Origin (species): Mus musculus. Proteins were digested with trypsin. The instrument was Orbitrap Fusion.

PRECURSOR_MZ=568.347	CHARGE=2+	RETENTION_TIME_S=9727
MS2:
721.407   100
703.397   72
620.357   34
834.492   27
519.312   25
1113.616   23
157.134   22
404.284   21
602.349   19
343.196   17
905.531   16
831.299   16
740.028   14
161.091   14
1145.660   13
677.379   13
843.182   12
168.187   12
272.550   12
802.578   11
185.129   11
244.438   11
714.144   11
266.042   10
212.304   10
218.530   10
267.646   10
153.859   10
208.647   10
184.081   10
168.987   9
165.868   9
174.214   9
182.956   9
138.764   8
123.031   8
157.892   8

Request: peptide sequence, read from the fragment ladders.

Precursor m/z = 568.347, charge = 2+, neutral mass = 1134.679 Da.

The b ladder begins at 1.007 (a proton) and is read from the N-terminus:
b1 404.284: +403.277 = V with the terminal +304.21
b2 519.312: +115.028 = D
b3 620.357: +101.045 = T
b4 721.407: +101.050 = T
b5 834.492: +113.085 = L/I
b6 905.531: +71.039 = A
The last b ion falls 212.15 short of MH+ minus water, which corresponds to possibly L/I + V (order not shown)

So far the sequence reads (tmtpro)-VDTTLA[gap 212.15], with masses in place of the unread parts. I and L are not distinguished.

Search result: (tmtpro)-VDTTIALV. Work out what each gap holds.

Gap 212.15 -> LV (212.152)
Peptide mass: 1134.682 Da (calculated).

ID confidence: 0.98
Peak identities:
157.134 int(IA-CO)
185.129 int(IA)
404.284 b1+
519.312 b2+
602.349 b3-H2O+
620.357 b3+
703.397 b4-H2O+
721.407 b4+
834.492 b5+
905.531 b6+